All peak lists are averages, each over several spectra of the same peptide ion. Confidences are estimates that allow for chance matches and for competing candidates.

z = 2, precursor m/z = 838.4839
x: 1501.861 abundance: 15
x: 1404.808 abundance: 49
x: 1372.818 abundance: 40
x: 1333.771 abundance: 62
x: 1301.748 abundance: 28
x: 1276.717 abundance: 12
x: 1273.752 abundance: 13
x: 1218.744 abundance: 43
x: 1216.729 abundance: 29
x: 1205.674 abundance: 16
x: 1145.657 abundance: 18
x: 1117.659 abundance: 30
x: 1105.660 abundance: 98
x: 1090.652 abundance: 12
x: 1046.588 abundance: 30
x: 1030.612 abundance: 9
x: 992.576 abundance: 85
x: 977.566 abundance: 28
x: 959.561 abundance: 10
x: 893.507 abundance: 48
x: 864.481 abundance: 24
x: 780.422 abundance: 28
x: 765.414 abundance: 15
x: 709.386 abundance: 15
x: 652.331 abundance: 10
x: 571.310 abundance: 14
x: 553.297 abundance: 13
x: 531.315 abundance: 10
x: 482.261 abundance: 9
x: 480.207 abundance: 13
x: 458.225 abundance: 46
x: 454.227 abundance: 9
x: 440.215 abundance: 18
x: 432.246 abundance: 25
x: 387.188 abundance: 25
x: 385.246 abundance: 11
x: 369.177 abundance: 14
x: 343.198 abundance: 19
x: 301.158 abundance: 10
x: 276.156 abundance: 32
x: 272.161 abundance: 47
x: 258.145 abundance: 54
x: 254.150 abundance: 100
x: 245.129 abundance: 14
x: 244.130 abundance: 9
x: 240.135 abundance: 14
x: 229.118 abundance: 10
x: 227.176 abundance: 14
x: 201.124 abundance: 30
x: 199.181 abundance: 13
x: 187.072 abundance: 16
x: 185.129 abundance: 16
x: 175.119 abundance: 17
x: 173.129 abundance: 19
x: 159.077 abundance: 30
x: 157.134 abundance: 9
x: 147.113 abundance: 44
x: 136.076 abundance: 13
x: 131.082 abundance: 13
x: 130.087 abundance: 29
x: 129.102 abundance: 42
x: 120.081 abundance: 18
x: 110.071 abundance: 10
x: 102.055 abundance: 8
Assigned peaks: y1 +K at 147.113; y4 +GVE(+21.98) at 454.227; y5 +V at 553.297; y7 +GV at 709.386; y8 +A at 780.422; y9 +L at 893.507; y10 +V at 992.576; y11 +I at 1105.660; y12 +I at 1218.744; y13 +D at 1333.771; y14 +A at 1404.808; b2 +AS at 159.077; b3 +L at 272.161; b4 +A at 343.198; b5 +D at 458.225; b6 +I at 571.310; y1-H2O at 129.102; y1-NH3 at 130.087; b3-H2O at 254.150; b5-H2O at 440.215; a2 at 131.082; internal LA-CO at 157.134; internal SL-CO at 173.129; internal LA at 185.129; internal AD at 187.072; internal II-CO at 199.181; internal SL at 201.124; internal II at 227.176; internal DI at 229.118; internal SLAD at 387.188
Candidates:
1) ASLADIIVLAGVVGVEK and a sodium ion in place of a proton (+21.982 Da), position not fixed by the fragments - confident

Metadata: Sample source (organism): Escherichia coli. Fragmentation method: HCD.